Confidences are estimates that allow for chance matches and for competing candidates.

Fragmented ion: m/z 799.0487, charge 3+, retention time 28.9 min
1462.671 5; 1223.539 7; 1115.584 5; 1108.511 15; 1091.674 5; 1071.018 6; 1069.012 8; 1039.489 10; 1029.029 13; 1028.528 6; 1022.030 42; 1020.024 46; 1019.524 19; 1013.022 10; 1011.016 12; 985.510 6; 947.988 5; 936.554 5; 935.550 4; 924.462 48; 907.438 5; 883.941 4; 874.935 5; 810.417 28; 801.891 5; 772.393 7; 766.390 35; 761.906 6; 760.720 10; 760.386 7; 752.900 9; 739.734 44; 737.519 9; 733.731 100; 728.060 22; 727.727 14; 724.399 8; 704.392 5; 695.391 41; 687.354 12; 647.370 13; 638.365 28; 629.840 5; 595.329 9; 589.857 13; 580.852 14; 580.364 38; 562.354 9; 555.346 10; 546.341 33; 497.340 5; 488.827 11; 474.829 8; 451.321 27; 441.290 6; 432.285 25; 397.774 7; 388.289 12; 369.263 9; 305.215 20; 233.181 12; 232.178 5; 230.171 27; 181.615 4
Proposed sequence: (+304.21)-K(+304.21)GS(+79.97)LDS(+79.97)DNDDEK(+304.21), almost certain, 99%
Precursor error: +2.8 ppm
Explained intensity: 41%
Protein match: Anion exchange protein (Slc4a4, E9Q8N8)
Location: 1024-1035
Observed mass: 2394.124 Da
Order taken from the database: S3-D5
Labelled peaks: y5 at 924.46, y3 at 695.39, y2 at 580.36, precursor-H3PO4^3 at 766.39, b5-H3PO4^2 at 546.34, y4 at 810.42, y1 at 451.32, b3-H3PO4^2 at 432.29, tag ion at 305.22, y7-H3PO4 at 1108.51, b7-H3PO4^2 at 687.35, b4-H3PO4^2 at 488.83, y6 at 1039.49, b1^2 at 369.26, b1 at 737.52, y2-H2O at 562.35, b5^2 at 595.33, y8-H3PO4 at 1223.54, b2^2 at 397.77, b6-H3PO4^2 at 629.84, b9-H3PO4^2 at 801.89, b5-H3PO4 at 1091.67, y5-NH3 at 907.44

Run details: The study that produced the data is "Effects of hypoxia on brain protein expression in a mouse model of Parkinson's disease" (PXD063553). Species sampled: Mus musculus. Experimental condition: strain: C57BL/6J; material: substantia nigra; extract: phosphopeptide enrichment (Fe-NTA); method: TMTpro multiplex, Orbitrap LC-MS/MS; mixed conditions: alpha-synuclein monomer or preformed fibril injection, normoxia (21% oxygen) or hypoxia (11% oxygen). Cleaved with trypsin. Ions fragmented via HCD.